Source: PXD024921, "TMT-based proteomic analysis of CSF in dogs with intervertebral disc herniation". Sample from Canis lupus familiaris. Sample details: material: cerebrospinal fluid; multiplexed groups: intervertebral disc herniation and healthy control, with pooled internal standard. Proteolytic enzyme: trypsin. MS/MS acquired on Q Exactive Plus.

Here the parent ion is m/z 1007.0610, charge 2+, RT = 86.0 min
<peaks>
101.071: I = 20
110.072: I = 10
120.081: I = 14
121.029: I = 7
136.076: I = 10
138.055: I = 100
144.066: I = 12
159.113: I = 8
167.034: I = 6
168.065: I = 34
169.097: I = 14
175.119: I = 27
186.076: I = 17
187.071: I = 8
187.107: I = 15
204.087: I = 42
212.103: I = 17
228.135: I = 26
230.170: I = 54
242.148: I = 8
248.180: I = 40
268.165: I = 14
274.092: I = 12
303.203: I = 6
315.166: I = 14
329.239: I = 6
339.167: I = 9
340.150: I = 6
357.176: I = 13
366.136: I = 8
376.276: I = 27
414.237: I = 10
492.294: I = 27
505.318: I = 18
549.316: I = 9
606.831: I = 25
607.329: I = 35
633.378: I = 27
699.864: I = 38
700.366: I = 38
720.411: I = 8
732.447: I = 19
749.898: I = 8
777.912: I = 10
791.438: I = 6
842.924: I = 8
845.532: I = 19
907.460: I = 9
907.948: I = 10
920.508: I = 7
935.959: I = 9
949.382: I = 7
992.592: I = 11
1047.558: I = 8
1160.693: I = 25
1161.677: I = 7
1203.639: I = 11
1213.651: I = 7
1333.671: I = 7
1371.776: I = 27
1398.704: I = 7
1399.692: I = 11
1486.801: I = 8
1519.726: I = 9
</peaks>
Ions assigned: 376.276 y1 +K[TMT6plex], 505.318 y2 +E, 633.378 y3 +Q, 732.447 y4 +V, 845.532 y5 +L, 992.592 y6 +F, 1160.693 y8 +PA, 1371.776 y10 +PN, 1486.801 y11 +D, 187.107 b2 +VS, 414.237 b4 +VQ, 791.438 y12-H2O++, 169.097 b2-H2O, 268.165 b3-H2O, 159.113 a2, 315.166 int(SVQ), 357.176 int(QLD), 101.071 Imm-Q, 120.081 Imm-F, 230.170 whole tag
Peptide: VSVQLDPNPAFLVQEK[TMT6plex], 0.99
Precursor mass error: -3.5 ppm
Source protein: Alpha-2-macroglobulin (A2M, A0A8C0PDB0)
Residues: 827-842
Measured neutral mass: 2012.107 Da